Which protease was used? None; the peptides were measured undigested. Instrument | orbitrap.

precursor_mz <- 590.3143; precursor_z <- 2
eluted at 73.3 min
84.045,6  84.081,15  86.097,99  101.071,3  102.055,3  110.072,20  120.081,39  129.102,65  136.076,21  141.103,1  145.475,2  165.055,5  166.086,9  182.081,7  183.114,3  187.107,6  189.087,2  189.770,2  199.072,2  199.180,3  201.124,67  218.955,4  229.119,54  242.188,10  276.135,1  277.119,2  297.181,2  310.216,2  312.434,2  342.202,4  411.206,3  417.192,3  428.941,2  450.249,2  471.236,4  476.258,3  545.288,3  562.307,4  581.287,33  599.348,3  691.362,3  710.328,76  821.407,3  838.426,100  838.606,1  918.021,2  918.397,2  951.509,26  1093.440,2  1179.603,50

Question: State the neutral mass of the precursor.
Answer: From (m/z − 1.00728) × 2 we get 1178.614 Da.

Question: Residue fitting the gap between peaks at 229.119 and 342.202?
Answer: Taking the difference yields 113.083, in agreement with leucine or isoleucine (L/I), residue mass 113.084.

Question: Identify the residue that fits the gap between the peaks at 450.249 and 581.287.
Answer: The distance between the peaks is 131.038, which fits the residue mass of methionine (M), 131.040.

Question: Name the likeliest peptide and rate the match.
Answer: DLIKEMRQF
Confidence in the match: 99%

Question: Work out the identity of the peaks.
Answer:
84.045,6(imm E-H2O)  84.081,15(imm K-NH3)  86.097,99(imm L/I)  101.071,3(imm Q)  102.055,3(imm E)  110.072,20(none)  120.081,39(imm F)  129.102,65(none)  136.076,21(none)  141.103,1(none)  145.475,2(none)  165.055,5(none)  166.086,9(y1)  182.081,7(none)  183.114,3(none)  187.107,6(none)  189.087,2(none)  189.770,2(none)  199.072,2(none)  199.180,3(none)  201.124,67(a2)  218.955,4(none)  229.119,54(b2)  242.188,10(internal IK)  276.135,1(y2-H2O)  277.119,2(y2-NH3)  297.181,2(none)  310.216,2(none)  312.434,2(none)  342.202,4(b3)  411.206,3(y6-NH3 2+)  417.192,3(internal EMR)  428.941,2(none)  450.249,2(y3)  471.236,4(none)  476.258,3(y7 2+)  545.288,3(internal KEMR)  562.307,4(none)  581.287,33(y4)  599.348,3(b5)  691.362,3(none)  710.328,76(y5)  821.407,3(y6-NH3)  838.426,100(y6)  838.606,1(none)  918.021,2(none)  918.397,2(none)  951.509,26(y7)  1093.440,2(none)  1179.603,50(none)

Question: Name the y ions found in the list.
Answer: y1, y3, y4, y5, y6 and y7.